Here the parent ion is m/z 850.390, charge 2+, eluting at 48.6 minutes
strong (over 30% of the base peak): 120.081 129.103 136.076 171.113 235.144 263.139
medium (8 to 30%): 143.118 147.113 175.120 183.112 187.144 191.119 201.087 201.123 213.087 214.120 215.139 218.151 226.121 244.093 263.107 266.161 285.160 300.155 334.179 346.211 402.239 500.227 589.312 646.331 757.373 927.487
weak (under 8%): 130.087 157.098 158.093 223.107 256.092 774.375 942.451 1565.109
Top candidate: YVAFDENSQGGWGAAK
Estimated confidence: confident
Runners-up: none found
Modified residues: none
Precursor neutral mass: 1698.765 Da
Fragment ions: 147.113 y1 +K | 218.151 y2 +A | 346.211 y4 +GA | 589.312 y6 +GW | 646.331 y7 +G | 263.139 b2 +YV | 334.179 b3 +A | 129.103 y1-H2O | 130.087 y1-NH3 | 201.123 y2-NH3 | 757.373 y8-NH3 | 235.144 a2 | 143.118 internal VA-CO | 171.113 internal VA | 244.093 internal EN | 120.081 immonium F | 136.076 immonium Y

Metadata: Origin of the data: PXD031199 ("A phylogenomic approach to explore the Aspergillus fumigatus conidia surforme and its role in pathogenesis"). Sample details: material: conidial surface peptides (trypsin shaving); medium: potato dextrose agar. Protein digestion was performed with trypsin. Acquisition was done on Q Exactive HF.